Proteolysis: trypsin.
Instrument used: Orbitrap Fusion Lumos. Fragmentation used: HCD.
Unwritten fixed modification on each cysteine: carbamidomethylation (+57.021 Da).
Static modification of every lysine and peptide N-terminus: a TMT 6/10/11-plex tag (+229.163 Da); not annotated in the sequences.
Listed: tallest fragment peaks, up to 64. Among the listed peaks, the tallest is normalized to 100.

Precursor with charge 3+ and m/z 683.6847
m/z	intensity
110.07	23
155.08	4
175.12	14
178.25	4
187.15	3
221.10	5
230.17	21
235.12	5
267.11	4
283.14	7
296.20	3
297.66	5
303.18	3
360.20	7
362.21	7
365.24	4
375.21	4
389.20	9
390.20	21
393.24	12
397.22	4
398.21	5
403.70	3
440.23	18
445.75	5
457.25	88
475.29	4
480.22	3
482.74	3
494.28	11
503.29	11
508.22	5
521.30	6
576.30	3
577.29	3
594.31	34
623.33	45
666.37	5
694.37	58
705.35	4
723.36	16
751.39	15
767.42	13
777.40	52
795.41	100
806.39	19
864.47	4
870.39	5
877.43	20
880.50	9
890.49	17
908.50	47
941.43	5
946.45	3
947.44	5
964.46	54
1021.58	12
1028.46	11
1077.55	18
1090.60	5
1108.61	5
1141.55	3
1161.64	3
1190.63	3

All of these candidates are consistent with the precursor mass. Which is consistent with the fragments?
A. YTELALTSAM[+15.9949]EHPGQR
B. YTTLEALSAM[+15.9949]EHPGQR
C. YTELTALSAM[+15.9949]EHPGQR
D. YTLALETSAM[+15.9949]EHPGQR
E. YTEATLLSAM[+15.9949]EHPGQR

The answer is E, YTEATLLSAM[+15.9949]EHPGQR. Matches among the b and y ions: 15 for A, 16 for B, 17 for C, 14 for D and 19 for E.

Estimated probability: 0.99
Ions assigned: 795.41 (b5) | 457.25 (y4) | 694.37 (b4) | 964.46 (y9-CH4SO) | 777.40 (b5-H2O) | 908.50 (b6) | 623.33 (b3) | 594.31 (y5) | 110.07 (imm. H) | 230.17 (whole tag) | 877.43 (y8-CH4SO) | 806.39 (y7-CH4SO) | 440.23 (y4-NH3) | 1077.55 (y10-CH4SO) | 890.49 (b6-H2O) | 723.36 (y6) | 175.12 (y1) | 767.42 (a5) | 1021.58 (b7) | 393.24 (b1) | 494.28 (b2) | 1028.46 (y9) | 880.50 (a6) | 283.14 (int(PGQ)) | 360.20 (y3) | 297.66 (y5++) | 941.43 (y8) | 666.37 (a4) | 1090.60 (b8-H2O) | 1108.61 (b8) | 235.12 (int(HP)) | 870.39 (y7) | 365.24 (a1) | 155.08 (int(PG)) | 267.11 (int(EH)) | 705.35 (y6-H2O) | 1161.64 (b9-H2O) | 1141.55 (y10) | 1190.63 (y11-CH4SO) | 303.18 (y2) | 577.29 (y5-NH3)